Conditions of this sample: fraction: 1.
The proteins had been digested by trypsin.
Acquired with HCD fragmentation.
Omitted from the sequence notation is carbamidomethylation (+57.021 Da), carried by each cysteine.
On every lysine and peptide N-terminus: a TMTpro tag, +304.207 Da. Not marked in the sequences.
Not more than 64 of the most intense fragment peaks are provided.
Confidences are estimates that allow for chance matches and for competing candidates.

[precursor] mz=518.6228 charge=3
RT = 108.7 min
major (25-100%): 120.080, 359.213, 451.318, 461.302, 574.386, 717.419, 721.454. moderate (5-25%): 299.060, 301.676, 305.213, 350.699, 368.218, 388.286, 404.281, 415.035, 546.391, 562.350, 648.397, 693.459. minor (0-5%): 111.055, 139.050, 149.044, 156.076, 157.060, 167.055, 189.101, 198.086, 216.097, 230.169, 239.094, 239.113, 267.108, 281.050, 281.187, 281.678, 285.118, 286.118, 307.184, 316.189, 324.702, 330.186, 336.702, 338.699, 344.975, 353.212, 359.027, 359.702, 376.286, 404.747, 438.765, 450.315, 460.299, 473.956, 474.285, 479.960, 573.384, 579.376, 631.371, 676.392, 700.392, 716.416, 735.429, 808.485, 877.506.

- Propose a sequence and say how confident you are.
  VGLFSS[Phospho]QK - 99%

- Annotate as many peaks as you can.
  451.32 -> y1 | 579.38 -> y2 | 404.28 -> b1 | 461.30 -> b2 | 574.39 -> b3 | 721.45 -> b4 | 808.49 -> b5 | 562.35 -> y2-17 | 281.68 -> y2-17^2 | 648.40 -> y3-98 | 324.70 -> y3-98^2 | 735.43 -> y4-98 | 368.22 -> y4-98^2 | 877.51 -> b6-98 | 376.29 -> a1 | 546.39 -> a3 | 693.46 -> a4 | 120.08 -> F immonium | 305.21 -> cleaved tag

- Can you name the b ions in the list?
  b1, b2, b3, b4 and b5.

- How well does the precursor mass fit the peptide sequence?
  The mass error is -2.9 ppm, as the calculated m/z is 518.6243.

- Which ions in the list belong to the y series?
  y1 and y2.

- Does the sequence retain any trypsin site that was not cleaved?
  No missed cleavages.